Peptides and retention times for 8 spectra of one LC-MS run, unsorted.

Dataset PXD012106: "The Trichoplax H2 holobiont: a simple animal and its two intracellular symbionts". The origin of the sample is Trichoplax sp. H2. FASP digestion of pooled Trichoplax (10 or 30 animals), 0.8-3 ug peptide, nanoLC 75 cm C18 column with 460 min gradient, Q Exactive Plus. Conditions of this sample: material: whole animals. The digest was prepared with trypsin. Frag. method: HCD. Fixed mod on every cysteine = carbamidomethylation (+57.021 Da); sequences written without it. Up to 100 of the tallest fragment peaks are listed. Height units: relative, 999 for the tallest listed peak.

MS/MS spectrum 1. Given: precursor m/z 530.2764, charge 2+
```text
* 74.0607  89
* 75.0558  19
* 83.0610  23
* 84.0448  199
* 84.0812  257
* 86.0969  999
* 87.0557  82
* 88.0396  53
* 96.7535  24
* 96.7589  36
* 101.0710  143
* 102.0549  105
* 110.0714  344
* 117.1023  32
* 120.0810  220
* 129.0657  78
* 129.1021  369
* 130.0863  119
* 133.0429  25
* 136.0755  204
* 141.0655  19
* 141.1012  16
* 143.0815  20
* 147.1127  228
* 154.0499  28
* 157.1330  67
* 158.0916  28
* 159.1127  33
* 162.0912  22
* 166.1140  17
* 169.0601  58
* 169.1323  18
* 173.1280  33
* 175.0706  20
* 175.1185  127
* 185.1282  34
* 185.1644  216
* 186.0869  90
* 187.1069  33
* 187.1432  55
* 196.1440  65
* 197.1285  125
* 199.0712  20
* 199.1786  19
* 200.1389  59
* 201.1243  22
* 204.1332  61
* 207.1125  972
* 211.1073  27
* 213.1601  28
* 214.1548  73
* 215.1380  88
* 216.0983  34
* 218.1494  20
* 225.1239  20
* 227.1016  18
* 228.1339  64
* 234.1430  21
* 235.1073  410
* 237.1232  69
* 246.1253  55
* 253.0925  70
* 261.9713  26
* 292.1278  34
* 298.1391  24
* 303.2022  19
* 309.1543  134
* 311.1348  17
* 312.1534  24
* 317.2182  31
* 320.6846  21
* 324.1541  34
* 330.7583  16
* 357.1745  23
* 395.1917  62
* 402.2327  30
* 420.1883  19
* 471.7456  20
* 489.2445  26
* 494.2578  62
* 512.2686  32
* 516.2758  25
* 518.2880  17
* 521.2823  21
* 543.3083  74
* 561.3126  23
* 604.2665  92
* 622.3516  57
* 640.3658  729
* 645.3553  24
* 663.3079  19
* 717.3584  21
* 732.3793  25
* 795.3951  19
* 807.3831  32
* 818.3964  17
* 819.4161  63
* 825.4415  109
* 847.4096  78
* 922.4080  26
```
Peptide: SFGQPPEAVK
Probability: 0.95
Peak assignments: y1 (147.1127), y3 (317.2182), y5 (543.3083), y6 (640.3658), y6^2+ (320.6846), y8 (825.4415), b2 (235.1073), b3 (292.1278), b4 (420.1883), y1-H2O (129.1021), y1-NH3 (130.0863), y6-H2O (622.3516), a2 (207.1125), internal PEA (298.1391), internal PPE (324.1541), internal PPEA (395.1917), internal PPEAV (494.2578), imm(E-H2O) (84.0448), imm(K-NH3) (84.0812), imm(Q) (101.0710), imm(E) (102.0549), imm(F) (120.0810)
Eluted at 85.2 min

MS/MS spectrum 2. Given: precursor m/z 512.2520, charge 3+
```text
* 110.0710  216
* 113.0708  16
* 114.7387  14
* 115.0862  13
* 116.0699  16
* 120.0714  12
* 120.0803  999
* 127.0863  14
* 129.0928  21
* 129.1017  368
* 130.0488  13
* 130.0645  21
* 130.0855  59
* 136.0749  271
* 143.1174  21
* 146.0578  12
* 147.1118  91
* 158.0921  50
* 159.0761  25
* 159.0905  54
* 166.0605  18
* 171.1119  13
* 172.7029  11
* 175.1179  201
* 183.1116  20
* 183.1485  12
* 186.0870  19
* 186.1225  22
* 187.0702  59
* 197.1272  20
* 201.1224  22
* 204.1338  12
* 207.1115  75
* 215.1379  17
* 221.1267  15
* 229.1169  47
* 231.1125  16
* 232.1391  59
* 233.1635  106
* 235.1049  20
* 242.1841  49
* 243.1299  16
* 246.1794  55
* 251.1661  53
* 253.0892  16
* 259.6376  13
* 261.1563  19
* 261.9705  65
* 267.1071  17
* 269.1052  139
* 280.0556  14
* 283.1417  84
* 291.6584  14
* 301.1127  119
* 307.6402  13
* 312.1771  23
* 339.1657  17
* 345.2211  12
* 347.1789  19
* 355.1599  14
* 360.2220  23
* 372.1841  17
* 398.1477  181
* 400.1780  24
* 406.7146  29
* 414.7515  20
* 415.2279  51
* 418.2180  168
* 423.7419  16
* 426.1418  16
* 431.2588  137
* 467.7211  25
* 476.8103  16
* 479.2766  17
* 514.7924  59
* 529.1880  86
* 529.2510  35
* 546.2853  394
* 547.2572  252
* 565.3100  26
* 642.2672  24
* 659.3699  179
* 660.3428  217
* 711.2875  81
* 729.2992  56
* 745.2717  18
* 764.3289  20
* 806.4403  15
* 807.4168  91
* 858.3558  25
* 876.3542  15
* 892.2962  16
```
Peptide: MHEMLSFIDANVK
Probability: 0.99
Peak assignments: y1 (147.1118), y2 (246.1794), y3 (360.2220), y4 (431.2588), y5 (546.2853), y6 (659.3699), y7 (806.4403), b2 (269.1052), b3 (398.1477), b4 (529.1880), b5 (642.2672), b6 (729.2992), y1-H2O (129.1017), y1-NH3 (130.0855), b6-H2O (711.2875), b7-H2O (858.3558), internal AN-CO (158.0921), internal DA-CO (159.0761), internal LS-H2O (183.1116), internal AN (186.0870), internal DA (187.0702), internal LS (201.1224), internal SF-CO (207.1115), internal ID (229.1169), internal FI-CO (233.1635), internal SF (235.1049), internal FI (261.1563), internal HE (267.1071), internal DAN (301.1127), internal DANV (400.1780), imm(H) (110.0710), imm(F) (120.0803)
Eluted at 394.5 min

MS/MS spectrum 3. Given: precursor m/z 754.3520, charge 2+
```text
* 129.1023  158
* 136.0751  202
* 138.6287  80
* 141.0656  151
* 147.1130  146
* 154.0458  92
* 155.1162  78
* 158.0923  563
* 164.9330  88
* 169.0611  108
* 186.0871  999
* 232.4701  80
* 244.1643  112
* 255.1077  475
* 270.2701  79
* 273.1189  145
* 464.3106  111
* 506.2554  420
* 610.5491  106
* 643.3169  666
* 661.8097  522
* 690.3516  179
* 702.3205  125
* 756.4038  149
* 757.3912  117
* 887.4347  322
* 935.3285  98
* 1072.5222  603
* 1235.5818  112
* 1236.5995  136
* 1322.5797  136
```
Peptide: NASYGQMLHGGGSTK
Probability: 0.99
Peak assignments: y1 (147.1130), y6 (506.2554), y7 (643.3169), y8 (756.4038), y9 (887.4347), y11 (1072.5222), y12 (1235.5818), y13^2+ (661.8097), b2 (186.0871), b3 (273.1189), y1-H2O (129.1023), b2-NH3 (169.0611), b3-H2O (255.1077), a2 (158.0923), imm(Y) (136.0751)
Eluted at 59.7 min

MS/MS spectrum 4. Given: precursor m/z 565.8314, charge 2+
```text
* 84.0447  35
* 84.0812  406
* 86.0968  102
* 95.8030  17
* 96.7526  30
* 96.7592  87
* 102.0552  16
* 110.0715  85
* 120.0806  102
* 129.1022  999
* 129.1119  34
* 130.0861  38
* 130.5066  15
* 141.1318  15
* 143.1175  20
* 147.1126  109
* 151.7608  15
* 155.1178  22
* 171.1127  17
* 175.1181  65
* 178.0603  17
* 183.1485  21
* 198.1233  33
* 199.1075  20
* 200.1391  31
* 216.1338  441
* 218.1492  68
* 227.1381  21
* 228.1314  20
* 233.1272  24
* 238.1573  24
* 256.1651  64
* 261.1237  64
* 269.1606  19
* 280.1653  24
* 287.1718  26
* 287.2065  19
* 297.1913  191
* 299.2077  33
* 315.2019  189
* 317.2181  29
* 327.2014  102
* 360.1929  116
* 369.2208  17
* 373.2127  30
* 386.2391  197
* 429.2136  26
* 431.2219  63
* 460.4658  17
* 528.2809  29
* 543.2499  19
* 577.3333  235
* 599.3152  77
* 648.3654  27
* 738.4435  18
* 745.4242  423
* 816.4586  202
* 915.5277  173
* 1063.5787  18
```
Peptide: SKVAPAPYVAK
Probability: 0.99
Peak assignments: y1 (147.1126), y2 (218.1492), y3 (317.2181), y5 (577.3333), y6 (648.3654), y7 (745.4242), y7^2+ (373.2127), y8 (816.4586), y9 (915.5277), b2 (216.1338), b3 (315.2019), b4 (386.2391), y1-H2O (129.1022), y1-NH3 (130.0861), y2-H2O (200.1391), y3-H2O (299.2077), b2-H2O (198.1233), b2-NH3 (199.1075), b3-H2O (297.1913), a3 (287.2065), internal VA-CO (143.1175), internal VA (171.1127), internal PY-CO (233.1272), internal PY (261.1237), internal PYV (360.1929), internal PAPY (429.2136), internal PAPYV (528.2809), internal PAPYVA (599.3152), imm(K-NH3) (84.0812)
Eluted at 55.4 min

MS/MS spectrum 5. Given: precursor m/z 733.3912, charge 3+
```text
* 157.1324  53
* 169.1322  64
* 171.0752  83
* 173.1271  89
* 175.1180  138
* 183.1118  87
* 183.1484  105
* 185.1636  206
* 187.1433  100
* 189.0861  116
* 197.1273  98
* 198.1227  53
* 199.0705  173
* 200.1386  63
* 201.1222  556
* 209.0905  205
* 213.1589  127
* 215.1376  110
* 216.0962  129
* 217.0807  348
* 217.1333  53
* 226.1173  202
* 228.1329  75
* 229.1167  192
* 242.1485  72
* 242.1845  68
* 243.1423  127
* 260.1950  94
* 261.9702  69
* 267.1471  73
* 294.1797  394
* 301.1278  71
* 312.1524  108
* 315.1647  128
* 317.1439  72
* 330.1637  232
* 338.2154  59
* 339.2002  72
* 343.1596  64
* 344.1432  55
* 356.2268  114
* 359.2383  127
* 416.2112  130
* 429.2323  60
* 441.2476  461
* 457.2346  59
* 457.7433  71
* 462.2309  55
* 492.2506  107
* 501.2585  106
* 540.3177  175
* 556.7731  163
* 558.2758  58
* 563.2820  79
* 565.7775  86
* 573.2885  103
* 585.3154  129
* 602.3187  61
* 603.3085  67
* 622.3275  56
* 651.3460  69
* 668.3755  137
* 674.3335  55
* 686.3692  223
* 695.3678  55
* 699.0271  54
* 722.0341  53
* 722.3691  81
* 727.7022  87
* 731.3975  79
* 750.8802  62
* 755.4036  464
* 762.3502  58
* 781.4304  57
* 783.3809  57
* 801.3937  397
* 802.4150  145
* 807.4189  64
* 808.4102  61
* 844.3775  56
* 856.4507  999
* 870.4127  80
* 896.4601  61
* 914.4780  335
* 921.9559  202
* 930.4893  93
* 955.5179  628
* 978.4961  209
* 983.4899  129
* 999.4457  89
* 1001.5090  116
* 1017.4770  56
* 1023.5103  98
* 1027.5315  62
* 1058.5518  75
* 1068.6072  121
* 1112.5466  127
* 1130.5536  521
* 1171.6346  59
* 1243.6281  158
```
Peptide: TDLKDIDISELVTSQVFFK
Probability: 0.99
Peak assignments: y2 (294.1797), y3 (441.2476), y4 (540.3177), y5 (668.3755), y6 (755.4036), y7 (856.4507), y8 (955.5179), y9 (1068.6072), b2 (217.0807), b3 (330.1637), b5 (573.2885), b6 (686.3692), b7 (801.3937), b8 (914.4780), b8^2+ (457.7433), b9 (1001.5090), b9^2+ (501.2585), b10 (1130.5536), b10^2+ (565.7775), b11 (1243.6281), b11^2+ (622.3275), y5-NH3 (651.3460), b2-H2O (199.0705), b3-H2O (312.1524), b7-H2O (783.3809), b8-H2O (896.4601), b9-H2O (983.4899), b9-H2O^2+ (492.2506), b10-H2O (1112.5466), b10-H2O^2+ (556.7731), a2 (189.0861), internal IS-CO (173.1271), internal IS-H2O (183.1118), internal LV-CO (185.1636), internal QV-CO (200.1386), internal IS (201.1222), internal LV (213.1589), internal SQ (216.0962), internal QV (228.1329), internal DL (229.1167), internal LK (242.1845), internal SQV (315.1647), internal TSQ (317.1439), internal DID (344.1432), internal VTSQ (416.2112), internal IDIS (429.2323), internal SQVF (462.2309)
Eluted at 411.0 min

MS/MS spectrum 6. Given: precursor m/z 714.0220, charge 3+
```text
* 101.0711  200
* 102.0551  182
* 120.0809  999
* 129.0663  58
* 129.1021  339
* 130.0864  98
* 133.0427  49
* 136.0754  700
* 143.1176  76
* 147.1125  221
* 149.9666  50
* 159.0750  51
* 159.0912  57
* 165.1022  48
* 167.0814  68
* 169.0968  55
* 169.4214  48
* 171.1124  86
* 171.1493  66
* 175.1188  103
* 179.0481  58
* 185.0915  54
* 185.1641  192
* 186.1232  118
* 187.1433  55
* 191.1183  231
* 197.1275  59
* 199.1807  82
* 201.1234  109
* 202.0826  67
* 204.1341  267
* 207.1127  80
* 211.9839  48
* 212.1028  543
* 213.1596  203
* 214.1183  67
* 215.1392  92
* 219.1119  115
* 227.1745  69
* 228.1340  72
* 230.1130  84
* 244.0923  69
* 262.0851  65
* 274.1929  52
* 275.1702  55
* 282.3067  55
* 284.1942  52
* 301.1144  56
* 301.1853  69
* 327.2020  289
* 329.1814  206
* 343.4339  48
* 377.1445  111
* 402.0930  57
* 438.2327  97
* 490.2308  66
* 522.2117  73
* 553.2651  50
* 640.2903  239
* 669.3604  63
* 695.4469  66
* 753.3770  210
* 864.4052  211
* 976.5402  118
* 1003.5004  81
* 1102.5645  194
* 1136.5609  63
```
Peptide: GTAVINGEFQEIQLSDYAGK
Probability: 0.99
Peak assignments: y1 (147.1125), y2 (204.1341), y3 (275.1702), y4 (438.2327), y5 (553.2651), y6 (640.2903), y7 (753.3770), b2 (159.0750), b3 (230.1130), b4 (329.1814), y1-H2O (129.1021), y1-NH3 (130.0864), y2-H2O (186.1232), y8-NH3 (864.4052), b3-H2O (212.1028), a4 (301.1853), internal AG (129.0663), internal AV-CO (143.1176), internal AV (171.1124), internal VI-CO (185.1641), internal LS (201.1234), internal VI (213.1596), internal IN (228.1340), internal AVI (284.1942), internal NGE (301.1144), internal VIN (327.2020), imm(Q) (101.0711), imm(E) (102.0551), imm(F) (120.0809), imm(Y) (136.0754)
Eluted at 254.5 min

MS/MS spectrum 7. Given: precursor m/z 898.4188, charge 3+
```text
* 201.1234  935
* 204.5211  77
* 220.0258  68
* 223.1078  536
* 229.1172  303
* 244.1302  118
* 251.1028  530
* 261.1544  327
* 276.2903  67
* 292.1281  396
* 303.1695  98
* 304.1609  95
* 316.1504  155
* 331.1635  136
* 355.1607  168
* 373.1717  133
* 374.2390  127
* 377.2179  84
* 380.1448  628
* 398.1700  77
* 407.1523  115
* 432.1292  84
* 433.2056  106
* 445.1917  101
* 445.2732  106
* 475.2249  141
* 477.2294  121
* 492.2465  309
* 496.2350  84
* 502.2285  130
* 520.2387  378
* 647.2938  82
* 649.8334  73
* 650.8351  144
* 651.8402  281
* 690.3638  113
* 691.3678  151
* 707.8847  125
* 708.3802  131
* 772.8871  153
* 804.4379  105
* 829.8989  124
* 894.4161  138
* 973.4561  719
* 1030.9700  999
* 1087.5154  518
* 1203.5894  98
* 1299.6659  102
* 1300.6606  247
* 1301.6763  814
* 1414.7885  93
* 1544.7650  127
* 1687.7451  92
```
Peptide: DLSGFIDGTENPADDESRTEVAINK
Probability: 0.99
Peak assignments: y2 (261.1544), y3 (374.2390), y4 (445.2732), y14 (1544.7650), y14^2+ (772.8871), y15^2+ (829.8989), y16^2+ (894.4161), y18^2+ (973.4561), y19^2+ (1030.9700), y20^2+ (1087.5154), b2 (229.1172), b3 (316.1504), b4 (373.1717), b5 (520.2387), y2-NH3 (244.1302), b4-H2O (355.1607), b5-H2O (502.2285), a2 (201.1234), a5 (492.2465), internal SGF (292.1281), internal GFID (433.2056)
Eluted at 253.2 min

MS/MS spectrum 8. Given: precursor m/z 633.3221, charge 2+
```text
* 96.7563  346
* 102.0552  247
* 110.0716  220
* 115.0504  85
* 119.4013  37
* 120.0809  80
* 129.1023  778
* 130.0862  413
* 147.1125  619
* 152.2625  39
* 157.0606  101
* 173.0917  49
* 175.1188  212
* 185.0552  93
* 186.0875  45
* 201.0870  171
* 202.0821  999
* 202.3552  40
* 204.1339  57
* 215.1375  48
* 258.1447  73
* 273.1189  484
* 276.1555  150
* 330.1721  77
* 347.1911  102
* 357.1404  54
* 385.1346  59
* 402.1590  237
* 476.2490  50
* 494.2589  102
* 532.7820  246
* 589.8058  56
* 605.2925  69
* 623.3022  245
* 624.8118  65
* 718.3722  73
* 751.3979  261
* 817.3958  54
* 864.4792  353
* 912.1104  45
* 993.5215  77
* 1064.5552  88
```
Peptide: SNAEIKEFAEK
Probability: 0.99
Peak assignments: y1 (147.1125), y2 (276.1555), y3 (347.1911), y4 (494.2589), y5 (623.3022), y6 (751.3979), y7 (864.4792), y8 (993.5215), y9 (1064.5552), y9^2+ (532.7820), y10^2+ (589.8058), b2 (202.0821), b3 (273.1189), b4 (402.1590), y1-H2O (129.1023), y1-NH3 (130.0862), y2-H2O (258.1447), y4-H2O (476.2490), y5-H2O (605.2925), b2-NH3 (185.0552), b4-NH3 (385.1346), p-NH3^2+ (624.8118), internal AE-CO (173.0917), internal NA (186.0875), internal AE (201.0870), imm(E) (102.0552), imm(F) (120.0809)
Eluted at 62.9 min